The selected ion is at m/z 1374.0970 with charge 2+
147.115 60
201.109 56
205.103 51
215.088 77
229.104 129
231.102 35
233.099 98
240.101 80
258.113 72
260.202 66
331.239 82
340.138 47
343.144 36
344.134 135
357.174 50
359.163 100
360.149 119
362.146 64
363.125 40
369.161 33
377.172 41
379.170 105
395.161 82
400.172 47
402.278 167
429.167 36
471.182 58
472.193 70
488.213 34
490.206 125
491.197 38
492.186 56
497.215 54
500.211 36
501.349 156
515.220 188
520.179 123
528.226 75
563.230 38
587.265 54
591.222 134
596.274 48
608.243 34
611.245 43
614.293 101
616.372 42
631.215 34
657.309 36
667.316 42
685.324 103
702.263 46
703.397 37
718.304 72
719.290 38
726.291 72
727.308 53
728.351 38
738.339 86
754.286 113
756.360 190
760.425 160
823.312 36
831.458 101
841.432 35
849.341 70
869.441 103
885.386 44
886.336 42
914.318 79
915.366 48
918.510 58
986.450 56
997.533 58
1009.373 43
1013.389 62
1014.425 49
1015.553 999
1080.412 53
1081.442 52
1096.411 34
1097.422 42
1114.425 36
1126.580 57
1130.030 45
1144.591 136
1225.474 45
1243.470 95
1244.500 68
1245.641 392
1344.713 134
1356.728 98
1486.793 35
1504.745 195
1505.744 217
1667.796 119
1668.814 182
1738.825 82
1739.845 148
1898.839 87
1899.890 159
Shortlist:
  MTEQPMMC[Carbamidomethyl]AYC[Carbamidomethyl]VTEPSAGSDVAAIK (confidence 99%)
Monoisotopic mass: 2746.1781 Da
Explained intensity: 57%
Backbone bonds with an ion: 23 of 24
From protein: Medium-chain specific acyl-CoA dehydrogenase, mitochondrial (Acadm, P45952)
Residues: 149-173
Species: Mus musculus
Peak identities: 147.115 = y1, 260.202 = y2, 331.239 = y3, 402.278 = y4, 501.349 = y5, 616.372 = y6, 703.397 = y7, 760.425 = y8, 831.458 = y9, 918.510 = y10, 1015.553 = y11, 1144.591 = y12, 1245.641 = y13, 1344.713 = y14, 1504.745 = y15, 1667.796 = y16, 1738.825 = y17, 1898.839 = y18, 233.099 = b2, 362.146 = b3, 490.206 = b4, 587.265 = b5, 718.304 = b6, 849.341 = b7, 1009.373 = b8, 1080.412 = b9, 1243.470 = b10, 997.533 = y11-H2O, 1126.580 = y12-H2O, 215.088 = b2-H2O, 344.134 = b3-H2O, 472.193 = b4-H2O, 1225.474 = b10-H2O, 205.103 = a2, 201.109 = internal PM-CO, 229.104 = internal PM, 231.102 = internal TE, 240.101 = internal EQ-H2O, 258.113 = internal EQ, 520.179 = internal PMMC[Carbamidomethyl], 1505.744 = y15 M+1, 1668.814 = y16 M+1

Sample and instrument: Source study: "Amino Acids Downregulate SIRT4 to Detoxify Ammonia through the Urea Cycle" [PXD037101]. This one is from Mus musculus. Sample conditions: material: liver; extract: carbamyl-lysine peptide immunoenrichment. Cleaved with trypsin. Instrument used: Orbitrap Fusion Lumos. Fragmentation used: HCD.